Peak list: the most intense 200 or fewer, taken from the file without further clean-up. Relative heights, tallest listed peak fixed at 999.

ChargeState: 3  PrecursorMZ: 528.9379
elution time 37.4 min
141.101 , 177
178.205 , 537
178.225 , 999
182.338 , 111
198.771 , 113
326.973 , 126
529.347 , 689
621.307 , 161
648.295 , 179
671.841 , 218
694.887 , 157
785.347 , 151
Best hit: K[GG]TTLEIHNTEER 90%
PTMs: a diglycine remnant of ubiquitin on K1; Formula: C65H109N21O25; Theoretical neutral mass: 1583.7903 Da; Mass error: +1.0 ppm; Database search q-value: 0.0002; Protein match: Tyrosine-protein phosphatase non-receptor type 9 (PTPN9, P43378); Taxon: Homo sapiens
Fragment ions: 621.307: y10++ | 648.295: y5+ | 671.841: y11++ | 785.347: y6+

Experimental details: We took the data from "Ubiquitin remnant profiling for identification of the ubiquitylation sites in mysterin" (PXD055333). Source species: Homo sapiens. The sample: strain: HEK293T; material: cells; genotype: mysterin RING finger and ATPase mutant (H4014N/K2426A/K2775A) overexpression; extract: K-ε-GG ubiquitin remnant peptide enrichment. Proteins were subjected to digestion with trypsin. MS instrument: Orbitrap Fusion Lumos | fragmentation: HCD.